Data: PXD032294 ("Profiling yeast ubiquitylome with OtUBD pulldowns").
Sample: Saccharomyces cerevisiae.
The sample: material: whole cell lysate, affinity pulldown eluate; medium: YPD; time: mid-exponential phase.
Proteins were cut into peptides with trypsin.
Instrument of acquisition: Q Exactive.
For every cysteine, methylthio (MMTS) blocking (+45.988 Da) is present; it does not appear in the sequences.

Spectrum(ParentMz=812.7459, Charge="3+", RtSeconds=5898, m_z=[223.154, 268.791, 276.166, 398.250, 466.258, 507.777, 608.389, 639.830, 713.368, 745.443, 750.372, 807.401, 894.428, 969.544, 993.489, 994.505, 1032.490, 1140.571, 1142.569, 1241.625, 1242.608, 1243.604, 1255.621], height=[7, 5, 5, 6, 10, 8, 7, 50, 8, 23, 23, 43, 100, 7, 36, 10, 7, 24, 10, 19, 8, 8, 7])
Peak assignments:
  276.166 y2
  398.250 b3
  466.258 b8++
  507.777 b9-H2O++
  608.389 b5
  639.830 b11-H2O++
  713.368 b12-H2O++
  745.443 b6
  750.372 y6
  807.401 y7
  894.428 y8
  993.489 y9
  1140.571 y10
  1241.625 y11
Top candidate: IQRPLHEGTYTFVSGPTFETR
Posterior probability: 0.99
Alternative assignments: n/a
Molecular formula: C110H166N30O33
Theoretical neutral mass: 2435.2234 Da
Share of listed intensity explained: 84%
Backbone bonds with an ion: 11 of 20
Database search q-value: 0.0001
Source protein: Purine nucleoside phosphorylase (PNP1, Q05788)
Taxon: Saccharomyces cerevisiae